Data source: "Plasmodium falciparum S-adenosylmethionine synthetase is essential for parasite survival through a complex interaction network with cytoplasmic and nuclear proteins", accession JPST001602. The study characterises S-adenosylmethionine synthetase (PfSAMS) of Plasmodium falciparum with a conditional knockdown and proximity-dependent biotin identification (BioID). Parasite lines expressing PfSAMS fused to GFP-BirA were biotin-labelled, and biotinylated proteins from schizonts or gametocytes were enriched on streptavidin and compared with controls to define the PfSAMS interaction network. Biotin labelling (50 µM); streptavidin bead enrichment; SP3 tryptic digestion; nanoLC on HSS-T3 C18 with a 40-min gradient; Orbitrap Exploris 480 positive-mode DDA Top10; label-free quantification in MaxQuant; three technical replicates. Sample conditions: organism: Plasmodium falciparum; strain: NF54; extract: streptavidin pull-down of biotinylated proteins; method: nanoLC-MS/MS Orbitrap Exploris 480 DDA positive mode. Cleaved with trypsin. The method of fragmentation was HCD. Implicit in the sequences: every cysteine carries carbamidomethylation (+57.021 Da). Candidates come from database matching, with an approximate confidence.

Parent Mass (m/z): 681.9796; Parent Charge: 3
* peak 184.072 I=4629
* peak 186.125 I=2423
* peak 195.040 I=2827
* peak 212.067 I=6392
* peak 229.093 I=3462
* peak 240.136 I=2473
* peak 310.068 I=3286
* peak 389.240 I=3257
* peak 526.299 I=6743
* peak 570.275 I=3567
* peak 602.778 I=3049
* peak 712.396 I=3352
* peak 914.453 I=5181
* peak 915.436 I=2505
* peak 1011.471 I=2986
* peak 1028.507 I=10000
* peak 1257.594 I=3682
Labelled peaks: 389.240 [y3] | 526.299 [y4] | 712.396 [y6] | 914.453 [y8] | 1028.507 [y9] | 1257.594 [y11] | 229.093 [b2] | 1011.471 [y9-NH3] | 570.275 [y10-NH3(2+)] | 212.067 [b2-NH3]
Leading candidate: NNDTNVETQNDSSVHIEK
Match confidence: fairly high
PTMs: none; Chemical formula: C81H130N26O36; Calculated mass: 2042.9141 Da; Share of listed intensity explained: 70%; Backbone bonds with an ion: 7 of 17; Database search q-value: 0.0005; Observed mass: 2042.917 Da; Order not shown by the fragments: D3-E7, T8-Q9, D11-S12, S13-V14, I16-K18